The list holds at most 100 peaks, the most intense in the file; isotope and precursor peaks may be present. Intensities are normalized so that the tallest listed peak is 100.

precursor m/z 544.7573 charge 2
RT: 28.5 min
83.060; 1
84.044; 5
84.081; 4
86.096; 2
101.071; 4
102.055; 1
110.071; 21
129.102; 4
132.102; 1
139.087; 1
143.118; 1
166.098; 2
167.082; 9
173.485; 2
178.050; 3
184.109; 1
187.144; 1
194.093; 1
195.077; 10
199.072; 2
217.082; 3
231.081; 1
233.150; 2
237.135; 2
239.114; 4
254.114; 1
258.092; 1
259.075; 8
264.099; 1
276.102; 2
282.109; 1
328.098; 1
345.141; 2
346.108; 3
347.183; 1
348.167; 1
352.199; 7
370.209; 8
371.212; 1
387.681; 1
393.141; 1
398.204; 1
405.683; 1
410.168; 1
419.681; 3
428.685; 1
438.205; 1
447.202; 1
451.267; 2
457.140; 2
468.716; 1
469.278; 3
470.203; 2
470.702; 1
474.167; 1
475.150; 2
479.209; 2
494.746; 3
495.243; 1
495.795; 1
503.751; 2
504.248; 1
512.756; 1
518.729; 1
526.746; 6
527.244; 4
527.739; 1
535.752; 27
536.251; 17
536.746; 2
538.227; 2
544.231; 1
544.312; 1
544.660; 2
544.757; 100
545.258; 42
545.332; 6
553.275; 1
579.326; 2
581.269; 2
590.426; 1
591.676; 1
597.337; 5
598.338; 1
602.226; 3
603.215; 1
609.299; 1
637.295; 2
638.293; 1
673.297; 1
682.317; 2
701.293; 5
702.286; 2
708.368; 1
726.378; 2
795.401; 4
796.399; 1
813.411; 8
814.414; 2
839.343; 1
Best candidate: QM[Oxidation]SEQVHTL
ID confidence: 0.99
Mods: oxidation on M2
Error: +3.0 ppm
Intensity explained: 75%
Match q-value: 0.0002
Assignments:
132.102 → y(1)
233.150 → y(2)
370.209 → y(3)
469.278 → y(4)
597.337 → y(5)
726.378 → y(6)
813.411 → y(7)
276.102 → b(2)
428.685 → b(7)²⁺
479.209 → b(8)²⁺
352.199 → y(3)-H2O
451.267 → y(4)-H2O
579.326 → y(5)-H2O
708.368 → y(6)-H2O
795.401 → y(7)-H2O
398.204 → y(7)-H2O²⁺
258.092 → b(2)-H2O
259.075 → b(2)-NH3
346.108 → b(3)-NH3
474.167 → b(4)-H2O
475.150 → b(4)-NH3
602.226 → b(5)-H2O
603.215 → b(5)-NH3
701.293 → b(6)-H2O
839.343 → b(7)-NH3
419.681 → b(7)-H2O²⁺
470.203 → b(8)-H2O²⁺
101.071 → a(1)
512.756 → p-CH4SO²⁺
535.752 → p-H2O²⁺
544.757 → p²⁺
199.072 → internal SE-H2O
217.082 → internal SE
237.135 → internal VH
239.114 → internal HT
345.141 → internal SEQ
84.044 → Imm-E-H2O
86.096 → Imm-L/I
102.055 → Imm-E
110.071 → Imm-H
371.212 → y(3) isotope
470.702 → b(8)-H2O²⁺ isotope
536.251 → p-H2O²⁺ isotope
545.258 → p²⁺ isotope
598.338 → y(5) isotope
796.399 → y(7)-H2O isotope
814.414 → y(7) isotope

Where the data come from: Species: Homo sapiens. The spectra come from peptides that were not subjected to protease digestion. Fragment spectra were generated by HCD and measured on Orbitrap Fusion.